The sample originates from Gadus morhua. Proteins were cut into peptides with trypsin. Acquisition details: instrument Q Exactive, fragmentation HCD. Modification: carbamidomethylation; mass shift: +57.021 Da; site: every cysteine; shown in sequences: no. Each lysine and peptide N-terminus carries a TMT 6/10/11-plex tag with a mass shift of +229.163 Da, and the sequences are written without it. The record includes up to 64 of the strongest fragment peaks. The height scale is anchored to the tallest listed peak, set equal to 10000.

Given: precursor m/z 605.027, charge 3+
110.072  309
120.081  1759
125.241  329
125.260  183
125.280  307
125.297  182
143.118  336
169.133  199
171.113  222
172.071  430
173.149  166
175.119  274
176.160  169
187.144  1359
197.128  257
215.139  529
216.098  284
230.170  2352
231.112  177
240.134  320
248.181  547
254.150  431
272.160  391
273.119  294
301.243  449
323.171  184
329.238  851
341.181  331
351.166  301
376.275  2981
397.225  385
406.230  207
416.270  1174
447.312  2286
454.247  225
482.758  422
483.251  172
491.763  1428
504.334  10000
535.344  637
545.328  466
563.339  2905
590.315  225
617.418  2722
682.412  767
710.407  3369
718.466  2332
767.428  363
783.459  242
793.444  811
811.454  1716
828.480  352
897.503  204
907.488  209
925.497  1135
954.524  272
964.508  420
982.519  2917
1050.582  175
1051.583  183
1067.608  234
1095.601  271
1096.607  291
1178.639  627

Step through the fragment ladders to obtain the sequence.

The precursor has m/z 605.027 and charge 3+, which gives a neutral mass of 1812.059 Da.

y ions in order from the C-terminus, measured from water plus a proton (19.018):
y1 376.275: +357.257 = K(+229.16)
y2 447.312: +71.037 = A
y3 504.334: +57.022 = G
y4 617.418: +113.084 = L/I
y5 718.466: +101.048 = T
Remaining mass between the last y ion and MH+: 1094.60 = a gap, not read here

b fragments, read from the N-terminus, starting with one proton (1.007):
b1 329.238: +328.231 = V with the terminal +229.16
b2 416.270: +87.032 = S
b3 563.339: +147.069 = F
b4 710.407: +147.068 = F
b5 811.454: +101.047 = T
b6 925.497: +114.043 = N
b7 982.519: +57.022 = G
b8 1095.601: +113.082 = L/I

Matched peptide: VSFFTNGLTLGAK. Calculated mass: 1812.055 Da. Telling L from I takes more than these masses.

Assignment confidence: 99%
Peak annotations: 504.334 = y3; 710.407 = b4; 376.275 = y1; 982.519 = b7; 563.339 = b3; 617.418 = y4; 230.170 = tag ion; 718.466 = y5; 447.312 = y2; 120.081 = immonium F; 811.454 = b5; 187.144 = LT-CO internal; 416.270 = b2; 925.497 = b6; 329.238 = b1; 793.444 = b5-H2O; 682.412 = a4; 535.344 = a3; 1178.639 = b9-H2O; 215.139 = LT internal; 545.328 = b3-H2O; 301.243 = a1; 254.150 = GLT-H2O internal; 172.071 = NG internal; 964.508 = b7-H2O; 272.160 = GLT internal; 143.118 = GL-CO internal; 273.119 = TNG internal; 1096.607 = b8 isotope; 216.098 = TN internal; 954.524 = a7; 1095.601 = b8; 197.128 = LT-H2O internal; 783.459 = a5; 1067.608 = a8; 171.113 = GL internal; 907.488 = b6-H2O; 897.503 = a6